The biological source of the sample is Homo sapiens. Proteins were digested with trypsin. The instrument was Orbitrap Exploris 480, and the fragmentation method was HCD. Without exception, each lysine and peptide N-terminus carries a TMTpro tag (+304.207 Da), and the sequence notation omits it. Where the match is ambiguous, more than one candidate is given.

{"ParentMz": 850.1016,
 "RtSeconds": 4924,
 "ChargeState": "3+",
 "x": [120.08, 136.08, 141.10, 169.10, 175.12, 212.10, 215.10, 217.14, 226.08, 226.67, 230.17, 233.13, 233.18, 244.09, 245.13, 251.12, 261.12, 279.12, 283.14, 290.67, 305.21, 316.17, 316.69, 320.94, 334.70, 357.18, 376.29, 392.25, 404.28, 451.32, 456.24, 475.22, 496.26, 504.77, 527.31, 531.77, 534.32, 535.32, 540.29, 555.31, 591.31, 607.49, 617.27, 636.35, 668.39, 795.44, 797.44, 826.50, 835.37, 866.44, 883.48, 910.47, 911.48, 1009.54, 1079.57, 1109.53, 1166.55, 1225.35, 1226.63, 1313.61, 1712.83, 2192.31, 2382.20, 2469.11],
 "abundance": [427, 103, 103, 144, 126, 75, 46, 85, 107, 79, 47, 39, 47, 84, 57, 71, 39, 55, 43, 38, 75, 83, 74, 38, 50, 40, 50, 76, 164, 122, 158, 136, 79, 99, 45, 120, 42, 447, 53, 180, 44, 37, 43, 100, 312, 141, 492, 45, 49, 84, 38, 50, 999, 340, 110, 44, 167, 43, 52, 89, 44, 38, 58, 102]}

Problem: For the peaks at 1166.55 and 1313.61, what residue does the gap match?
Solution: The interval measures 147.06 and matches phenylalanine (F), residue mass 147.07.

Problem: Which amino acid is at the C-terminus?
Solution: It is arginine (R).

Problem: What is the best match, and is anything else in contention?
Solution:
* VMPYVDILFGNETEAATFAR	very high, 99%

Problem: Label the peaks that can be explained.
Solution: 120.08 F immonium | 136.08 Y immonium | 175.12 y1 | 305.21 intact tag | 376.29 a1 | 404.28 b1 | 475.22 int PYVD | 535.32 b2 | 636.35 y6 | 795.44 b4 | 866.44 y8 | 1009.54 b6 | 1109.53 y10 | 1166.55 y11 | 1313.61 y12

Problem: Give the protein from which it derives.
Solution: Adenosine kinase (ADK, P55263), residues 230 to 249.

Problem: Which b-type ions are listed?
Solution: b1, b2, b4 and b6.